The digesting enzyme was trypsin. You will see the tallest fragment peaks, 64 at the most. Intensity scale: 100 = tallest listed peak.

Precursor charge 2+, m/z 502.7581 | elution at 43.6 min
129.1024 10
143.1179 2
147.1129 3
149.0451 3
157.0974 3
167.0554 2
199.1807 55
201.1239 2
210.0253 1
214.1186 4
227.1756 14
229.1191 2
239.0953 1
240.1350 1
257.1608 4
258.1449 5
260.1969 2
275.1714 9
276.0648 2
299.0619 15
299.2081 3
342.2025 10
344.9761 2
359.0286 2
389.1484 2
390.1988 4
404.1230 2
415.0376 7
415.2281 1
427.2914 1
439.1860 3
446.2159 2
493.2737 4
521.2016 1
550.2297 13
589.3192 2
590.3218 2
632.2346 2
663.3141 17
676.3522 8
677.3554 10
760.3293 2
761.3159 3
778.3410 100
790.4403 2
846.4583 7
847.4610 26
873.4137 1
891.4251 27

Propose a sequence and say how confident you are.
LLDLC(+57.02)DQK
Conf.: 99%
Also possible: none in contention

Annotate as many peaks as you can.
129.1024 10 y1-H2O
143.1179 2 ?
147.1129 3 y1
149.0451 3 ?
157.0974 3 ?
167.0554 2 ?
199.1807 55 a2
201.1239 2 internal LD-CO
210.0253 1 ?
214.1186 4 ?
227.1756 14 b2
229.1191 2 internal LD
239.0953 1 ?
240.1350 1 ?
257.1608 4 y2-H2O
258.1449 5 y2-NH3
260.1969 2 ?
275.1714 9 y2
276.0648 2 internal C(+57.02)D
299.0619 15 ?
299.2081 3 ?
342.2025 10 b3
344.9761 2 ?
359.0286 2 ?
389.1484 2 internal DLC(+57.02)
390.1988 4 y3
404.1230 2 internal C(+57.02)DQ
415.0376 7 ?
415.2281 1 ?
427.2914 1 ?
439.1860 3 ?
446.2159 2 y7^2
493.2737 4 ?
521.2016 1 ?
550.2297 13 y4
589.3192 2 ?
590.3218 2 ?
632.2346 2 ?
663.3141 17 y5
676.3522 8 ?
677.3554 10 ?
760.3293 2 y6-H2O
761.3159 3 y6-NH3
778.3410 100 y6
790.4403 2 ?
846.4583 7 ?
847.4610 26 ?
873.4137 1 y7-H2O
891.4251 27 y7
Probably mixed in: GVGLSAEELK [z=2] - b2 = 157.0974 | b3 = 214.1186 | y2 = 260.1969 | y5 = 589.3192 | y6 = 676.3522 | y8 = 846.4583